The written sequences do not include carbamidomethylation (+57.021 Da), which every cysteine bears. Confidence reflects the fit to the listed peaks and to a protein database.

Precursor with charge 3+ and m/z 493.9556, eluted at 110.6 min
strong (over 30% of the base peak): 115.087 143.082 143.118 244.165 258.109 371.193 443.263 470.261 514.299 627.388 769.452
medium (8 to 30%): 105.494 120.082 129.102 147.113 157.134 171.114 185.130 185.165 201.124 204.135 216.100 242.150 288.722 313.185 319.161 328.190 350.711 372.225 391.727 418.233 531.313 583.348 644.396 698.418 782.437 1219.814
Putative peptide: AADIVLQAAIAAGAPK (near certain, 99%)
Modifications: none
Theoretical neutral mass: 1478.8457 Da
Share of listed intensity explained: 73%
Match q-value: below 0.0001
Organism: Escherichia coli
Residues the ladder does not order: G13-A14
Fragment matches: 115.09 a2; 129.10 y1-H2O; 143.08 b2; 147.11 y1; 157.13 int(AI-CO); 185.13 int(AI); 242.15 int(LQ); 244.17 y2; 258.11 b3; 313.19 int(LQA); 328.19 int(DIV); 371.19 b4; 372.23 y4; 443.26 y5; 470.26 b5; 514.30 y6; 583.35 b6; 627.39 y7; 698.42 y8; 769.45 y9; 782.44 b8
Likely co-fragmented peptide: GLDSSYTLILVDGK (3+), giving 171.11 b2; 204.14 y2; 319.16 y3; 418.23 y4; 531.31 y5; 644.40 y6

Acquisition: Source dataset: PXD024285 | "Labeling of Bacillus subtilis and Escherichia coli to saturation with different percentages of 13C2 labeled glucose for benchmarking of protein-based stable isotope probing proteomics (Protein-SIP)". The study covers Escherichia coli and Bacillus subtilis subsp. subtilis 6051-HGW. Sample conditions: strain: K12; material: cells; medium: M9 minimal medium with glucose; treatment: glucose-2-13C labeling; dose: 0% 13C2 glucose (natural abundance). The digest was prepared with trypsin. The peptide ions were fragmented by HCD; the mass spectrometer was Q Exactive Plus.